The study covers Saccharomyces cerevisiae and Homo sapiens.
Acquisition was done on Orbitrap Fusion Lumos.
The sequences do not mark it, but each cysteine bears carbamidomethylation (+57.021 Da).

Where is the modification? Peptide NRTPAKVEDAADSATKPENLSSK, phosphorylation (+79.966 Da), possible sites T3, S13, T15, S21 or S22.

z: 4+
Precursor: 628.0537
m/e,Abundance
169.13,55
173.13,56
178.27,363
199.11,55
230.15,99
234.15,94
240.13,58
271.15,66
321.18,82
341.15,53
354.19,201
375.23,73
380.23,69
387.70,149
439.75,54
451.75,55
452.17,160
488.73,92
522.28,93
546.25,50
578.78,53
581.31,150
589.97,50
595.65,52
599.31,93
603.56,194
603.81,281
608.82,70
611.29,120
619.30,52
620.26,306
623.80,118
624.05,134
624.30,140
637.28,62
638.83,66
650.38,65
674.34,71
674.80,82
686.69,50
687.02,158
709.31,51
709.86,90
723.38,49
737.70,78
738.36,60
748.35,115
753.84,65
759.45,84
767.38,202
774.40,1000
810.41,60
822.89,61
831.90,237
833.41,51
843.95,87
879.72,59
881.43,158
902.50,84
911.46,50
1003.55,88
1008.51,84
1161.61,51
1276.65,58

There is a fit between b(5) at 620.26, y(15)(2+) at 767.38 and y(16)(2+) at 831.90 and T3, and none between b(5) at 620.26, y(15)(2+) at 767.38 and y(16)(2+) at 831.90 and S13. The modification must be on T3, not on T15, to fit b(5) at 620.26, y(15)(2+) at 767.38 and y(16)(2+) at 831.90. b(5) at 620.26, y(7) at 774.40 and y(16)(2+) at 831.90 can be matched with the modification on T3, but not with it on S21. Modification site T3, peptide NRT[Phospho]PAKVEDAADSATKPENLSSK.

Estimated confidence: 99%
Fragment ions:
774.40	y(7)
620.26	b(5)
603.81	p-H3PO4(4+) 13C
831.90	y(16)(2+)
767.38	y(15)(2+)
354.19	b(3)-H3PO4
603.56	p-H3PO4(4+)
452.17	b(3)
881.43	y(17)(2+)
581.31	y(11)(2+)
387.70	y(7)(2+)
624.30	p-NH3(4+) 13C2
624.05	p-NH3(4+) 13C
623.80	p-NH3(4+)
748.35	b(6)
230.15	internal-TK
234.15	y(2)
522.28	b(5)-H3PO4
488.73	b(8)(2+)
709.86	y(14)(2+)
1003.55	y(9)
902.50	y(8)
674.80	b(12)(2+)
321.18	y(3)
375.23	b(7)-H3PO4(2+)
674.34	y(13)(2+)
638.83	y(12)(2+)
271.15	b(2)
650.38	b(6)-H3PO4
753.84	b(14)(2+)
822.89	y(16)-H2O(2+)
1276.65	y(12)
451.75	y(8)(2+)
439.75	b(8)-H3PO4(2+)
341.15	internal-PEN
709.31	b(13)-H2O(2+)
1161.61	y(11)
546.25	b(9)(2+)
686.69	y(20)(3+)